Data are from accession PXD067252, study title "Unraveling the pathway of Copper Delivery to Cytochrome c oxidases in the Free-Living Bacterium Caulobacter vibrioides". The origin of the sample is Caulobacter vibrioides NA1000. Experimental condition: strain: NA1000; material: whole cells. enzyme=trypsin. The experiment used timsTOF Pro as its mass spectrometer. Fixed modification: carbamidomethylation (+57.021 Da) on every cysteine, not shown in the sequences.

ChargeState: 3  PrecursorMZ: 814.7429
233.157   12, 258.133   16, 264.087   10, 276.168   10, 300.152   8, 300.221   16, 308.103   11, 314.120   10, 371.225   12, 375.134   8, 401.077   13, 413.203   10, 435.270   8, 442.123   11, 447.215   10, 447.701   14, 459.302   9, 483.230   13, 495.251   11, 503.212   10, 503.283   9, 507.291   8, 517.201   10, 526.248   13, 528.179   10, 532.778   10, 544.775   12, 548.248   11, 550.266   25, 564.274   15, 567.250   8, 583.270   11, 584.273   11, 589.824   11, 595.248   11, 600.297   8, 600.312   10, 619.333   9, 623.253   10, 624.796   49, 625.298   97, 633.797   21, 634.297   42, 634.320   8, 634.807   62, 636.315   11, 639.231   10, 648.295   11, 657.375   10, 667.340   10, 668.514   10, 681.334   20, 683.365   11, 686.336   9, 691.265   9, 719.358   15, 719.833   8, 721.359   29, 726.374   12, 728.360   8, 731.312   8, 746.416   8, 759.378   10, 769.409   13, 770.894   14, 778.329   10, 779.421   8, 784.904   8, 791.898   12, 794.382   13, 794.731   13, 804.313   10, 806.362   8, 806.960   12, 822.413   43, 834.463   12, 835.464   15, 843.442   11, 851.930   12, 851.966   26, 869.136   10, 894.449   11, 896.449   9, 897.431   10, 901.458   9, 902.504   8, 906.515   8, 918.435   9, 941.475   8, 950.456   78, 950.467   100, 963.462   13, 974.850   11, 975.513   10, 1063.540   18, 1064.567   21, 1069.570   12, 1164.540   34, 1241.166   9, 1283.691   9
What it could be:
1. FCDARPFVTATIIGATSMDQLK | high
Modified residues: only the fixed ones | Formula: C107H172N28O33S2 | Bond coverage: 11 of 21 | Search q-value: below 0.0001 | Protein's organism: Caulobacter vibrioides | Observed mass: 2441.207 Da | Residues the ladder does not order: F1-C2, D3-F7, V8-A10, D19-K22
Fragment assignments:
- b2, 308.103
- y3-NH3, 371.225
- MDQ internal, 375.134
- y8++, 447.215
- b7++, 447.701
- y4, 503.283
- b10++, 583.270
- b11-H2O++, 624.796
- b11-NH3++, 625.298
- b11++, 633.797
- y5, 634.320
- b12-H2O++, 681.334
- y6, 721.359
- y7, 822.413
- b17-NH3++, 896.449
- y9, 950.456
- y10, 1063.540